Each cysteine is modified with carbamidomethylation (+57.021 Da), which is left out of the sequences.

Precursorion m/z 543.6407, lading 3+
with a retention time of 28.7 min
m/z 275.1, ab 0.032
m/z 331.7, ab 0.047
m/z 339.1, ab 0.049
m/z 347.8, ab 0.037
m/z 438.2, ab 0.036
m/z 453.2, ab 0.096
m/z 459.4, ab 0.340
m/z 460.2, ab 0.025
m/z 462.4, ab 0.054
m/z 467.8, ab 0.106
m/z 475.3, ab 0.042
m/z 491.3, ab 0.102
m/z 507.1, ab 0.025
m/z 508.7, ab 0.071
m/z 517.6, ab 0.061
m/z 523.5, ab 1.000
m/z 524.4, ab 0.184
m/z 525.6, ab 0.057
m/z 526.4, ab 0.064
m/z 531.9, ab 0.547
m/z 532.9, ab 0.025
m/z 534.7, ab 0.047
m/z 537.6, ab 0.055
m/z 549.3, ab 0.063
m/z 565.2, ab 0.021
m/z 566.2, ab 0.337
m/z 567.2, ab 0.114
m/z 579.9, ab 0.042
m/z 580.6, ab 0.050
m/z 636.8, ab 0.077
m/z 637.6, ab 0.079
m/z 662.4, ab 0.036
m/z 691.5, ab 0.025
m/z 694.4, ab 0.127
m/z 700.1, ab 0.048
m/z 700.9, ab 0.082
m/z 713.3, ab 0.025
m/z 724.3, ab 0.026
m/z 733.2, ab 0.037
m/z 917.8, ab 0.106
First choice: EVQNLKPSALSMLAK, 99%
Precursor mass error: +2.2 ppm
Intensity explained: 58%
Bonds covered: 6 of 14
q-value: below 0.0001
Observed mass: 1627.900 Da
Assigned peaks:
| m/z | ion |
|---|---|
| 523.5 | y10(2+) |
| 531.9 | b10-18(2+) |
| 459.4 | y9(2+) |
| 694.4 | b6-18 |
| 467.8 | y13(3+) |
| 917.8 | y9 |
| 453.2 | b4-18 |
| 700.9 | y13(2+) |
| 549.3 | y5 |
| 462.4 | y4 |
| 662.4 | y6 |

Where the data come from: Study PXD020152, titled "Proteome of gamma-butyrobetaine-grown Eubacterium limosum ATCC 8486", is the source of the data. Sample species: Eubacterium limosum. Conditions of this sample: strain: ATCC 8486; genome: CP019962.1; material: cells; treatment: gamma-butyrobetaine as growth substrate; dose: 50 mM; medium: defined anaerobic low salt medium. Proteins were digested with trypsin. MS used: Orbitrap Fusion. Fragment m/z values are accurate only to about 0.5.